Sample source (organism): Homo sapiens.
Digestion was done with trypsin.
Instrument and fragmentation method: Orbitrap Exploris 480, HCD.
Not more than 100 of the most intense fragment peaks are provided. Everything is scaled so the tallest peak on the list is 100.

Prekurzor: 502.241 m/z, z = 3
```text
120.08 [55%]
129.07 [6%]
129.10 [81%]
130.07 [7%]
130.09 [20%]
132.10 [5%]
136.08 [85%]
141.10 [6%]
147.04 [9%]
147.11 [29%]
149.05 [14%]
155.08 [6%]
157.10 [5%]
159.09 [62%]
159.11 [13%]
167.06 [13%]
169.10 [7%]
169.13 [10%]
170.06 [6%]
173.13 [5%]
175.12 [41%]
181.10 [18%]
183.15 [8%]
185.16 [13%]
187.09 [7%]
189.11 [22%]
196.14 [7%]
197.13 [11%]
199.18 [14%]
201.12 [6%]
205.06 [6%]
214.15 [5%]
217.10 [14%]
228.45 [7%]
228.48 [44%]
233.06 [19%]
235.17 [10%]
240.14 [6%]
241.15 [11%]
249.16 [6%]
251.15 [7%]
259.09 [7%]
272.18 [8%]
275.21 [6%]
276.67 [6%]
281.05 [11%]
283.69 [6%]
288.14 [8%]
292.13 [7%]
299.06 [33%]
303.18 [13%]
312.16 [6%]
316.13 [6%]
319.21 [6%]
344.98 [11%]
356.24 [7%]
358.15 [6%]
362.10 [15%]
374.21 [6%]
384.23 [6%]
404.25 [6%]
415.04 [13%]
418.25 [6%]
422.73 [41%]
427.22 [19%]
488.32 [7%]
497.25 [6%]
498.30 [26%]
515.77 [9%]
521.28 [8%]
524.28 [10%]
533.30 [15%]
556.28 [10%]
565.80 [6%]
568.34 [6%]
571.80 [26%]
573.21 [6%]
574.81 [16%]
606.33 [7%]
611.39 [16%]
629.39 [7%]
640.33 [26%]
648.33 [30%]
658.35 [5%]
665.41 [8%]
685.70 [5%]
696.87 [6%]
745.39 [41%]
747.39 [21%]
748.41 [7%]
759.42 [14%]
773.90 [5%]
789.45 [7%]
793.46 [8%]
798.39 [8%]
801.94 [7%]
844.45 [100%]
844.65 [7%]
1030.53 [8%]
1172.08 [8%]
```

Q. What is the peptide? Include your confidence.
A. LCEEWPVDETKR (0.99)

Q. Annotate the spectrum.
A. 159.09 -> immonium W; 175.12 -> y1; 189.11 -> a2; 217.10 -> b2; 312.16 -> PVD internal; 362.10 -> CEE internal; 422.73 -> y7++; 515.77 -> y8++; 533.30 -> y4; 648.33 -> y5; 747.39 -> y6; 844.45 -> y7; 1030.53 -> y8

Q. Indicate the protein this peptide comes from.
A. Ubiquinol-cytochrome c reductase complex assembly factor 2 (UQCC2, Q9BRT2), residues 12 to 23.

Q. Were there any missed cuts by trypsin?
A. After K11; 1 in total.

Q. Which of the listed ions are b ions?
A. b2.

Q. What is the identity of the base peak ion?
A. m/z 844.45 is assigned as y7, that is, the last 7 residues (PVDETKR), charge 1+.